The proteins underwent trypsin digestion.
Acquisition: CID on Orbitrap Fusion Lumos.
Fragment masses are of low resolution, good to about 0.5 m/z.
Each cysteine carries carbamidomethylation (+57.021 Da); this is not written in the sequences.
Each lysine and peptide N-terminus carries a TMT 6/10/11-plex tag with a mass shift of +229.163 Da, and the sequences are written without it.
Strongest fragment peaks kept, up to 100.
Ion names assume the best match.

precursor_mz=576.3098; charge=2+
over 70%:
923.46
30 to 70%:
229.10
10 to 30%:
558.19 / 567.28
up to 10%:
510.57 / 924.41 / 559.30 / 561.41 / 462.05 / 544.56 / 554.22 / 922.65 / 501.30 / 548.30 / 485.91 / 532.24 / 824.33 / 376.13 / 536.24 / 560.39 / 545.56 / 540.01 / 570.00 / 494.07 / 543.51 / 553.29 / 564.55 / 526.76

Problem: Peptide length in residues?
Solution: 8 residues in total.

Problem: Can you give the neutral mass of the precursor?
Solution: 1150.605 Da. Working: subtract the proton mass 1.00728 from the m/z, then multiply by 2.

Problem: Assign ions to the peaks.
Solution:
- y(2), 229.10
- b(5), 824.33
- b(6), 923.46
- precursor-H2O²⁺, 567.28
- b(6) 13C, 924.41

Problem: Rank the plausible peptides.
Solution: TYNTDVPL, probability 95%

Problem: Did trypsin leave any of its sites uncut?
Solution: No.